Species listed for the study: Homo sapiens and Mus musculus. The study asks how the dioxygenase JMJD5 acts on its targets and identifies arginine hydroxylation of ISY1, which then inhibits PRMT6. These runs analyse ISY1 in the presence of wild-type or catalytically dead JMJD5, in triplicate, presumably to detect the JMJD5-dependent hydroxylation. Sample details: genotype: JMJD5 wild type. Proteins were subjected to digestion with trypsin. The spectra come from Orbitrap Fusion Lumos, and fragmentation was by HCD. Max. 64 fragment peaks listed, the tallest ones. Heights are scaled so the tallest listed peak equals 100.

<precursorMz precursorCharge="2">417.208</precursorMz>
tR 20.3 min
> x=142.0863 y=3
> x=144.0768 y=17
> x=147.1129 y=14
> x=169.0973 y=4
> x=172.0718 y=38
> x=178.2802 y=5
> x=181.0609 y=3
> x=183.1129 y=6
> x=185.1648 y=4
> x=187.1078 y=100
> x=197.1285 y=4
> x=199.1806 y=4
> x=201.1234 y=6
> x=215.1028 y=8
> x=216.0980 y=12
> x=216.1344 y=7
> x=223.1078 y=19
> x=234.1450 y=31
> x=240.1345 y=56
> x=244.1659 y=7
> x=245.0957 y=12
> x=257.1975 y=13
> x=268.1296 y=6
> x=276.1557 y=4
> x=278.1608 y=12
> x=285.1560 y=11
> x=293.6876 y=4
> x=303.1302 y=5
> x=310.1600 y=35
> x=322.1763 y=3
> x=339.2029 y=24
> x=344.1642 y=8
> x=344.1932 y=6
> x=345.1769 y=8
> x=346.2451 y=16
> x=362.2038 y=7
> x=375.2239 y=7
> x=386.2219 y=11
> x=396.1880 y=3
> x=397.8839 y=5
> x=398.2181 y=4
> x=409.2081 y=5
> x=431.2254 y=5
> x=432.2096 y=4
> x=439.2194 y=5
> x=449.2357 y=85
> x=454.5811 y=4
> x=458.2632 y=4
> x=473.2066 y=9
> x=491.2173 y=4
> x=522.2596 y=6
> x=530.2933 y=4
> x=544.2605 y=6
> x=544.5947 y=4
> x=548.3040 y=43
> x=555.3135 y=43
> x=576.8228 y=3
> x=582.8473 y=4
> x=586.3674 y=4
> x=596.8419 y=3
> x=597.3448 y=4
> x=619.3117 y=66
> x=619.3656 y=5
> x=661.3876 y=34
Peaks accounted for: 147.11 -> y1+ +K, 276.16 -> y2+ +E, 375.22 -> y3+ +V, 522.26 -> y4+ +M[+15.9949], 619.31 -> y5+ +P, 310.16 -> y5++, 215.10 -> b2+ +DV, 458.26 -> y4-CH4SO+, 555.31 -> y5-CH4SO+, 278.16 -> y5-CH4SO++, 187.11 -> a2+, 344.16 -> int. VPM[+15.9949], 473.21 -> int. PM[+15.9949]VE
Candidate peptides: {"DVPM[+15.9949]VEK": "high"}
PTMs: oxidation on M4
Theoretical neutral mass: 832.4001 Da
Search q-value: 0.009
Protein: AP-3 complex subunit delta-1 (AP3D1, O14617)
Residues: 833-839
Species: Homo sapiens
Stretches of unproven order: D1-V2